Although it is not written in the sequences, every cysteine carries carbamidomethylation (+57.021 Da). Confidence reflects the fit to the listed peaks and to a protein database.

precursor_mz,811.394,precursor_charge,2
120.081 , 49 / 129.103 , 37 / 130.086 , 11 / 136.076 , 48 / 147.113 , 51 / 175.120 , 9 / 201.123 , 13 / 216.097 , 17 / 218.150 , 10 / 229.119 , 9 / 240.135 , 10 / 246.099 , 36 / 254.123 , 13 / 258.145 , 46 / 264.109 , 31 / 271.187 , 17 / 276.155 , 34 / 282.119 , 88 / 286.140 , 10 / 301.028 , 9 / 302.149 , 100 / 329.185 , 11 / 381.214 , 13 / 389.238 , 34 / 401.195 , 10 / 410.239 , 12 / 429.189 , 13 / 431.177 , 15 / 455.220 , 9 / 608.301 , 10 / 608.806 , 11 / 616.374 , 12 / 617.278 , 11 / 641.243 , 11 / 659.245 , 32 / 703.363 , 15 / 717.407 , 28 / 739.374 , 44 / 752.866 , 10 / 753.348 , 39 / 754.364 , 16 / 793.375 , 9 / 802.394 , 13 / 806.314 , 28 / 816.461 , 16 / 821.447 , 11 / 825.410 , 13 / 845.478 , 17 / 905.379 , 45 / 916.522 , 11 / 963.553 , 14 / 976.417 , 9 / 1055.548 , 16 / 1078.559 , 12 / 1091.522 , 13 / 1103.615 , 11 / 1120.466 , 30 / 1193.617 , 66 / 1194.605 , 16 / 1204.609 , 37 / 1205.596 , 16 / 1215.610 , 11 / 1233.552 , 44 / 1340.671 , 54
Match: GSHFDDFVTNLIEK (high)
Modified residues: none
Monoisotopic mass: 1620.7784 Da
Intensity explained: 59%
Species: Homo sapiens
Observed mass: 1620.773 Da
Interpreted peaks: y1 (147.113), y2 (276.155), y3 (389.238), y5 (616.374), y6 (717.407), y8 (963.553), y9 (1078.559), y10 (1193.617), y11 (1340.671), y12(2+) (739.374), b3 (282.119), b4 (429.189), b6 (659.245), b7 (806.314), b8 (905.379), b10 (1120.466), b11 (1233.552), b11(2+) (617.278), y1-18 (129.103), y1-17 (130.086), y2-18 (258.145), b3-18 (264.109), b6-18 (641.243), a3 (254.123), a4 (401.195), parent-18(2+) (802.394), internal VT (201.123), internal TN (216.097), imm(F) (120.081)

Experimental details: The specimen is from Homo sapiens. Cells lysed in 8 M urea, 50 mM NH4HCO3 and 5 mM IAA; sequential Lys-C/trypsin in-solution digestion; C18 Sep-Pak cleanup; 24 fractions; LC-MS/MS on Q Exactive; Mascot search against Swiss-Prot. Sample details: run type: fraction series; strain: Hep3B; material: cells; health: hepatocellular carcinoma; method: Q Exactive, data-dependent LC-MS/MS; fraction: fraction 9. Ion dissociation was performed by HCD.